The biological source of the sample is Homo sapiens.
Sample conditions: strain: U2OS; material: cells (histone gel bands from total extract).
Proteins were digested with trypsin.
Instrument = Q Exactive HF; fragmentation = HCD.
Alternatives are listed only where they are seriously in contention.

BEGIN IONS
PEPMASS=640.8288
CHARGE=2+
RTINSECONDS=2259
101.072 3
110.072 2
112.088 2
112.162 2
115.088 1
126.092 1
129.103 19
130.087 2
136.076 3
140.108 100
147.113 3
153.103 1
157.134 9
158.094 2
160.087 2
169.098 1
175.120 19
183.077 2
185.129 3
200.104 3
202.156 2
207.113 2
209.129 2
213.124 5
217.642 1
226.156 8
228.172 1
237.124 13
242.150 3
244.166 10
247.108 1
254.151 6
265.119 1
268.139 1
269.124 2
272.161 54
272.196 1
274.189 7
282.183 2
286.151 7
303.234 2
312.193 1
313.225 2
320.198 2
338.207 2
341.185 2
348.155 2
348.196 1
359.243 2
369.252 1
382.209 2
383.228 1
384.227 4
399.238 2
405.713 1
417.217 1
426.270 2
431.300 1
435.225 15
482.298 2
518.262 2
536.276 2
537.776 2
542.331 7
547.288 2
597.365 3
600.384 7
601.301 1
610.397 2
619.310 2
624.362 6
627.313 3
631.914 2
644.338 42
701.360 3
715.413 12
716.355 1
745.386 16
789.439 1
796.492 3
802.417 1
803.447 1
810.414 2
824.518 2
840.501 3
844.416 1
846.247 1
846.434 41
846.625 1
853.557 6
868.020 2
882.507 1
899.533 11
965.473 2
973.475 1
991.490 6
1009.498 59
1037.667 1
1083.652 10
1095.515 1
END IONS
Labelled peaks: y9+ 1009.498 | b2+ 272.161 | y6+ 644.338 | y8+ 846.434 | y1+ 175.120 | y7+ 745.386 | b3+ 435.225 | int YT-CO 237.124 | a2+ 244.166 | y2+ 274.189 | b2-H2O+ 254.151 | y9-H2O+ 991.490 | y6-NH3+ 627.313 | imm(Y) 136.076 | y5+ 547.288 | b4-H2O+ 518.262 | y1-NH3+ 158.094 | imm(R-NH3) 112.088 | int K(+56.03)Y-CO 320.198 | b5-H2O+ 619.310 | b4+ 536.276 | b3-H2O+ 417.217 | int YT 265.119 | int K(+56.03)Y 348.196 | int YT-H2O 247.108
Call: SK(+56.03)YTTPSGEVR - probable, 90%
Calculated monoisotopic mass: 1279.6408 Da
Precursor error: +1.7 ppm
Order not fixed by the main ion series: S1-K2, S7-E9